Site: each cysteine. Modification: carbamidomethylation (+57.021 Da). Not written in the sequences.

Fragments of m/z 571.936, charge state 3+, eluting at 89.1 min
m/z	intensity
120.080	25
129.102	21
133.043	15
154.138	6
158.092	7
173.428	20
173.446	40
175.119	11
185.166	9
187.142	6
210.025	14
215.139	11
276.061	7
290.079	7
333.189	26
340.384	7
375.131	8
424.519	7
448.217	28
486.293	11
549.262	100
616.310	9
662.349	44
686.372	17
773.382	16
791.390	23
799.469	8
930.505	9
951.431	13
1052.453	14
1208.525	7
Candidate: IKDCVFCELTDSAR - 0.98
PTMs: only the fixed ones | Monoisotopic mass: 1712.7862 Da | Intensity explained: 66% | Order taken from the database: I1-V5, S12-A13
Ion assignments: 549.262 -> y5 | 662.349 -> y6 | 448.217 -> y4 | 333.189 -> y3 | 120.080 -> immonium F | 791.390 -> y7 | 773.382 -> y7-18 | 133.043 -> immonium C(cam) | 1052.453 -> b8 | 951.431 -> y8 | 215.139 -> internal LT | 175.119 -> y1 | 616.310 -> b5 | 375.131 -> internal DCV | 290.079 -> internal CE | 158.092 -> y1-17 | 187.142 -> internal LT-28

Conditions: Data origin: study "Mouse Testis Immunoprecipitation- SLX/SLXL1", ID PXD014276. Species of origin: Mus musculus. Recorded for this sample: material: testis lysate; treatment: SLX/SLXL1 antibody immunoprecipitation. The protease here was trypsin. Fragmentation method: HCD.